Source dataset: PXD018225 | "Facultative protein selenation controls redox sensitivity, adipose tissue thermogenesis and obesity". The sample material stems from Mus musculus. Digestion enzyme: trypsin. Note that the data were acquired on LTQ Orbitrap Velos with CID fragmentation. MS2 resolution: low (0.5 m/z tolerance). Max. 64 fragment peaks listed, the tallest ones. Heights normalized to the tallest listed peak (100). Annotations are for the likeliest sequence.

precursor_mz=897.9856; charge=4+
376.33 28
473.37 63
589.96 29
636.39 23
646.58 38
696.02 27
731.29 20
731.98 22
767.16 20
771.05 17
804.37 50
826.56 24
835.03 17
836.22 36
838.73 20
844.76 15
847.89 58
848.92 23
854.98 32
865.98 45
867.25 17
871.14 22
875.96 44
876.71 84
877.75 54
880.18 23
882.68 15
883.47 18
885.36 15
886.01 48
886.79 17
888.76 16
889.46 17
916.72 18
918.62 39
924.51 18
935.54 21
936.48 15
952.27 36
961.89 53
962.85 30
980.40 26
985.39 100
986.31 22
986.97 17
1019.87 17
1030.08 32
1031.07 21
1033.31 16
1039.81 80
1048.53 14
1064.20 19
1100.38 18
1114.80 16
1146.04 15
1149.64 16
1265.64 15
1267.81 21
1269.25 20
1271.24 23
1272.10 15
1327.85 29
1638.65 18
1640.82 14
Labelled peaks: 376.33 is y1 | 473.37 is y2 | 589.96 is b7^2 | 636.39 is y3 | 646.58 is b8^2 | 696.02 is b9^2 | 767.16 is b11^2 or y20^3 | 804.37 is b20^3 or y21^3 | 835.03 is y14-18^2 | 836.22 is y5 | 847.89 is b21^3 | 882.68 is y23^3 | 916.72 is b13^2 | 918.62 is b23^3 or y6-17 | 935.54 is y6 | 936.48 is y6 iso1 | 952.27 is b14^2 | 961.89 is b24^3 | 980.40 is b15^2 | 985.39 is b25^3 | 1039.81 is b26^3 | 1048.53 is y7 | 1100.38 is y19^2 | 1149.64 is y20^2 | 1271.24 is b21^2 | 1327.85 is b22^2
Candidates:
1. (tmt)-K(tmt)DGGQYALVAAC(nem)AAGGQGHAMIVEAYPK(tmt), 0.99
Chemical formula: C151[13C]12H257N38[15N]3O45S2; Explained intensity: 49%; Bond coverage: 14 of 27; Protein's organism: Mus musculus; Observed mass: 3587.913 Da